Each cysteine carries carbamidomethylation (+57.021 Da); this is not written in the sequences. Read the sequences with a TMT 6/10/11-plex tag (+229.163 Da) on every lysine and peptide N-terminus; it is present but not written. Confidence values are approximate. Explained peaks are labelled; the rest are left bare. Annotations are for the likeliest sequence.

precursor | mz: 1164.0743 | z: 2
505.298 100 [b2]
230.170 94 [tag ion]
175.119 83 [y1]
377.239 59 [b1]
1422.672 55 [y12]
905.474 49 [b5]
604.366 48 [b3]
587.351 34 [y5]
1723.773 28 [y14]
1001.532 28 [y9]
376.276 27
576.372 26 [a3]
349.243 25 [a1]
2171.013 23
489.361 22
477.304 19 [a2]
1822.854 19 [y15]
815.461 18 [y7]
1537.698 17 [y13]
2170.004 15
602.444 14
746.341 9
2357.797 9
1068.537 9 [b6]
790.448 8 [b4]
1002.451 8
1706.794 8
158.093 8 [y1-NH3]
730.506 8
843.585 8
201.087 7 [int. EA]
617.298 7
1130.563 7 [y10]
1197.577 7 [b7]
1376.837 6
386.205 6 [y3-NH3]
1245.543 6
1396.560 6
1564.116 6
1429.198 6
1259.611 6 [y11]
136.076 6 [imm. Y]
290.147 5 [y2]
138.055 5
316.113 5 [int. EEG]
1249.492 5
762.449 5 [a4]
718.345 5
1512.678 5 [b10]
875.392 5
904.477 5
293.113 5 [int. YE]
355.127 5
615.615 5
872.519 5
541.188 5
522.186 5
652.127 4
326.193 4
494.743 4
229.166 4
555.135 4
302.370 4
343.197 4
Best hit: FQVWDYEEGEVEALLDR
How sure: 99%
Modified residues: only the fixed ones | Elemental formula: C103[13C]4H156N23[15N]O34 | Theoretical neutral mass: 2326.1320 Da | Share of listed intensity explained: 75% | Protein match: 5-hydroxymethyl-dUMP N-hydrolase (DNPH1, O43598) | Protein positions: 140-156 | Organism: Homo sapiens | Residues whose order the peaks leave open: G9-E10, V11-E12, A13-L15

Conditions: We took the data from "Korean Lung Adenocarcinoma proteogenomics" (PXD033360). Organism(s): Homo sapiens. Experimental condition: material: lung tissue; clinical group: never-smoker lung adenocarcinoma without EGFR or ALK alteration; extract: tryptic peptides, high-pH reversed-phase fraction, global proteome; fraction: 4. The digest was prepared with trypsin. The instrument in this experiment was Q Exactive; ions were fragmented by HCD.